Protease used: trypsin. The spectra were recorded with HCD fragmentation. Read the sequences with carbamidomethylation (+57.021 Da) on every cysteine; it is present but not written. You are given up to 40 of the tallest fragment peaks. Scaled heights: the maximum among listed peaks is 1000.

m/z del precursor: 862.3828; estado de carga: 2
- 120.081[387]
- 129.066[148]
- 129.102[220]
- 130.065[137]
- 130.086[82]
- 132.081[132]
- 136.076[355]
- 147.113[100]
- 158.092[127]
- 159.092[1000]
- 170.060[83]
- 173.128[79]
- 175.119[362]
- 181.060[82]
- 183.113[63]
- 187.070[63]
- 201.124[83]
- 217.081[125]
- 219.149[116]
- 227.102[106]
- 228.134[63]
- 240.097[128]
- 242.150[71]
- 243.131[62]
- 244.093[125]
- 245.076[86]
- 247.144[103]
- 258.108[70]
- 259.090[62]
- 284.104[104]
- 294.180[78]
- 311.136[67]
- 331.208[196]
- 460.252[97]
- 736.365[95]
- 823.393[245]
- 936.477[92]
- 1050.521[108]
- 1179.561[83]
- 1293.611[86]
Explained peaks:
* 175.119 = y1
* 331.208 = y3
* 460.252 = y4
* 736.365 = y6
* 823.393 = y7
* 936.477 = y8
* 1050.521 = y9
* 1179.561 = y10
* 1293.611 = y11
* 245.076 = b2
* 158.092 = y1-NH3
* 217.081 = a2
* 173.128 = internal LS-CO
* 183.113 = internal LS-H2O
* 187.070 = internal EG
* 201.124 = internal LS
* 228.134 = internal NL
* 244.093 = internal NE
* 259.090 = internal EE
* 120.081 = imm(F)
* 159.092 = imm(W)
Interpretation: DEWNENLSFEEGVR
Conf.: almost certain, 99%
Lower-ranked matches: n/a
Modified residues: none; Elemental formula: C74H106N20O28; Monoisotopic mass: 1722.7485 Da; Precursor mass error: +1.5 ppm; Intensity explained: 62%; Bond coverage: 10 of 13; Neutral mass: 1722.751 Da; Order not fixed by the main ion series: D1-E2, F9-E10, G12-V13